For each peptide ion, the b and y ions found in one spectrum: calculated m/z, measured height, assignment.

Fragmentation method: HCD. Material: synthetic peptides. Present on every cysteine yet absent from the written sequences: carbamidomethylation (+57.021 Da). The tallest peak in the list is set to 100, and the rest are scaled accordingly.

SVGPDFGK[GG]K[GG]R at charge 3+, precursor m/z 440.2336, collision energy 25
```text
175.119 | 2.0 y1+
187.108 | 11.0 b2+
244.129 | 1.0 b3+
417.257 | 2.0 y2+
432.246 | 6.0 y5++
489.759 | 3.0 y6++
538.286 | 17.0 y7++
566.797 | 100.0 y8++
616.331 | 2.0 y9++
659.395 | 2.0 y3+
716.416 | 7.0 y4+
863.485 | 4.0 y5+
978.512 | 3.0 y6+
```

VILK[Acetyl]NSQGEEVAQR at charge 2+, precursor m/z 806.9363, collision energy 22
```text
175.119 | 12.0 y1+
213.160 | 16.0 b2+
303.178 | 13.0 y2+
326.244 | 10.0 b3+
374.215 | 40.0 y3+
473.283 | 14.0 y4+
496.349 | 27.0 b4+
602.326 | 12.0 y5+
610.392 | 14.0 b5+
644.318 | 33.0 y11++
697.424 | 6.0 b6+
700.860 | 100.0 y12++
731.368 | 5.0 y6+
757.402 | 7.0 y13++
788.390 | 35.0 y7+
825.483 | 13.0 b7+
882.504 | 3.0 b8+
916.448 | 15.0 y8+
1003.480 | 33.0 y9+
1011.547 | 8.0 b9+
1117.523 | 56.0 y10+
1140.589 | 8.0 b10+
1239.658 | 19.0 b11+
1287.629 | 19.0 y11+
1310.695 | 8.0 b12+
1400.713 | 12.0 y12+
1438.754 | 6.0 b13+
```

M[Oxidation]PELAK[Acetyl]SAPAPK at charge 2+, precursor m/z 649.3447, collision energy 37
```text
147.113 | 9.0 y1+
244.166 | 100.0 y2+
245.095 | 27.0 b2+
315.203 | 8.0 y3+
364.686 | 2.0 b6++
370.719 | 2.0 y7++
374.138 | 25.0 b3+
412.255 | 52.0 y4+
483.293 | 15.0 y5+
487.222 | 6.0 b4+
558.259 | 5.0 b5+
570.325 | 25.0 y6+
575.827 | 7.0 y11++
728.365 | 2.0 b6+
740.430 | 23.0 y7+
811.467 | 30.0 y8+
886.434 | 2.0 b8+
924.551 | 18.0 y9+
1053.594 | 9.0 y10+
1150.647 | 6.0 y11+
```

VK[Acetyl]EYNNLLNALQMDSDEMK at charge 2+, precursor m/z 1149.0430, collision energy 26
```text
270.181 | 49.0 b2+
278.153 | 9.0 y2+
399.224 | 53.0 b3+
562.287 | 10.0 b4+
609.255 | 14.0 y5+
724.282 | 36.0 y6+
790.373 | 9.0 b6+
855.322 | 53.0 y7+
903.457 | 31.0 b7+
983.381 | 46.0 y8+
1096.465 | 54.0 y9+
1130.584 | 25.0 b9+
1167.502 | 57.0 y10+
1201.621 | 10.0 b10+
1281.545 | 100.0 y11+
1394.629 | 79.0 y12+
1507.713 | 25.0 y13+
1621.756 | 13.0 y14+
```

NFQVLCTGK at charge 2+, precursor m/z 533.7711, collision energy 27
```text
147.113 | 2.0 y1+
204.134 | 6.0 y2+
262.119 | 29.0 b2+
305.182 | 12.0 y3+
390.177 | 36.0 b3+
403.215 | 5.0 y7++
465.213 | 28.0 y4+
476.750 | 16.0 y8++
489.246 | 9.0 b4+
578.297 | 62.0 y5+
602.330 | 2.0 b5+
677.365 | 83.0 y6+
805.424 | 100.0 y7+
952.492 | 3.0 y8+
```

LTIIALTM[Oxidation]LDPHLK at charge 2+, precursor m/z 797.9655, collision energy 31
```text
147.113 | 12.0 y1+
215.139 | 42.0 b2+
260.197 | 13.0 y2+
328.223 | 19.0 b3+
397.256 | 6.0 y3+
441.307 | 9.0 b4+
485.755 | 2.0 y8++
494.309 | 100.0 y4+
512.344 | 13.0 b5+
542.297 | 2.0 y9++
577.816 | 6.0 y10++
609.336 | 9.0 y5+
625.428 | 2.0 b6+
634.358 | 6.0 y11++
722.420 | 11.0 y6+
869.455 | 13.0 y7+
970.503 | 31.0 y8+
1083.587 | 27.0 y9+
1154.624 | 39.0 y10+
1267.708 | 15.0 y11+
```

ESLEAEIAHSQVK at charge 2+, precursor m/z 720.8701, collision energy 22
```text
147.113 | 28.2 y1+
217.082 | 12.8 b2+
246.181 | 20.5 y2+
330.166 | 15.4 b3+
374.240 | 7.7 y3+
459.209 | 28.2 b4+
461.272 | 48.7 y4+
491.769 | 15.4 y9++
530.246 | 17.9 b5+
556.291 | 28.2 y10++
598.331 | 59.0 y5+
612.833 | 69.2 y11++
647.817 | 10.3 b12++
656.349 | 43.6 y12++
659.288 | 28.2 b6+
669.368 | 100.0 y6+
772.372 | 17.9 b7+
782.452 | 59.0 y7+
843.409 | 20.5 b8+
911.495 | 61.5 y8+
980.468 | 25.6 b9+
982.532 | 76.9 y9+
1111.574 | 46.1 y10+
1195.559 | 17.9 b11+
1294.627 | 48.7 b12+
```

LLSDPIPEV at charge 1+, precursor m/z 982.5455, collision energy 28
```text
227.175 | 9.0 b2+
247.129 | 1.0 y2+
314.207 | 2.0 b3+
344.182 | 100.0 y3+
429.234 | 30.0 b4+
457.266 | 3.0 y4+
526.287 | 54.0 b5+
554.318 | 21.0 y5+
639.371 | 98.0 b6+
669.345 | 4.0 y6+
736.424 | 2.0 b7+
865.467 | 6.0 b8+
```

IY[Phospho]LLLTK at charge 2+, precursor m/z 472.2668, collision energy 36
```text
147.113 | 29.0 y1+
248.160 | 41.0 y2+
357.121 | 100.0 b2+
361.245 | 24.0 y3+
470.205 | 90.0 b3+
474.329 | 13.0 y4+
583.289 | 22.0 b4+
587.413 | 14.0 y5+
830.442 | 21.0 y6+
```

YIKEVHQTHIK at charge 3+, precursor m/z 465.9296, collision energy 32
```text
147.113 | 30.0 y1+
260.197 | 19.0 y2+
277.155 | 10.0 b2+
382.214 | 14.0 y6++
385.713 | 3.0 b6++
397.256 | 8.0 y3+
405.250 | 1.0 b3+
431.748 | 12.0 y7++
449.743 | 2.0 b7++
496.270 | 16.0 y8++
498.303 | 14.0 y4+
500.267 | 2.0 b8++
534.292 | 8.0 b4+
560.317 | 100.0 y9++
568.796 | 11.0 b9++
616.859 | 28.0 y10++
625.338 | 2.0 b10++
626.362 | 21.0 y5+
633.361 | 3.0 b5+
763.421 | 17.0 y6+
770.420 | 4.0 b6+
862.489 | 12.0 y7+
898.478 | 1.0 b7+
991.532 | 12.0 y8+
999.526 | 2.0 b8+
1136.585 | 1.0 b9+
```

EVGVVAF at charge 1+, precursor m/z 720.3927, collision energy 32
```text
166.086 | 13.0 y1+
229.118 | 41.0 b2+
237.123 | 15.0 y2+
286.140 | 93.0 b3+
336.192 | 7.0 y3+
385.208 | 100.0 b4+
484.277 | 15.0 b5+
555.314 | 7.0 b6+
```